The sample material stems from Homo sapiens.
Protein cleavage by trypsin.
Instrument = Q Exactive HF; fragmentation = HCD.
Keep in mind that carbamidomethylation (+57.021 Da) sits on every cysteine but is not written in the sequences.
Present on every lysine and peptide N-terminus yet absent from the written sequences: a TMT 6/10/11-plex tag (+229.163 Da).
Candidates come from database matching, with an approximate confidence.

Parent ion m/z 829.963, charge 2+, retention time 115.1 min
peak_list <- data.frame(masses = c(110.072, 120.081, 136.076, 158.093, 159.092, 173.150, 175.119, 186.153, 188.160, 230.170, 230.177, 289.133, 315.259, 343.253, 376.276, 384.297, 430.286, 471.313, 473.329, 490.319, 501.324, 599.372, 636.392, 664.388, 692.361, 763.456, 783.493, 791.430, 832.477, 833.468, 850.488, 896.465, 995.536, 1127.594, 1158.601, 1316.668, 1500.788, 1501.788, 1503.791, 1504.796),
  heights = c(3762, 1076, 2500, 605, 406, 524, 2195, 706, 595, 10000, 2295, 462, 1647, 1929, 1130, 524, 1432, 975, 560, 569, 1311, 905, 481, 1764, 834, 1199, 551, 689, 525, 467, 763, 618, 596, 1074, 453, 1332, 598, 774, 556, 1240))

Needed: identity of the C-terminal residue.
Arginine (R)

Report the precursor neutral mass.
1657.911 Da [(m/z − 1.00728) × 2].

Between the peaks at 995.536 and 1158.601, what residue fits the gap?
They sit 163.065 apart, and that matches tyrosine (Y) (residue mass 163.063).

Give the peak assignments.
175.12 -> y1, 896.47 -> y8, 995.54 -> y9, 1158.60 -> y10, 1316.67 -> y12, 343.25 -> b1, 430.29 -> b2, 501.32 -> b3, 664.39 -> b4, 763.46 -> b5, 850.49 -> b6, 1127.59 -> b9, 158.09 -> y1-NH3, 289.13 -> y2-NH3, 832.48 -> b6-H2O, 315.26 -> a1, 473.33 -> a3, 636.39 -> a4, 136.08 -> immonium Y, 230.17 -> cleaved tag

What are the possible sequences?
LSAYVSYGGLLMR
How sure: very high, 99%

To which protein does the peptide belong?
DNA-directed RNA polymerases I, II, and III subunit RPABC3 (POLR2H, P52434), residues 112 to 124.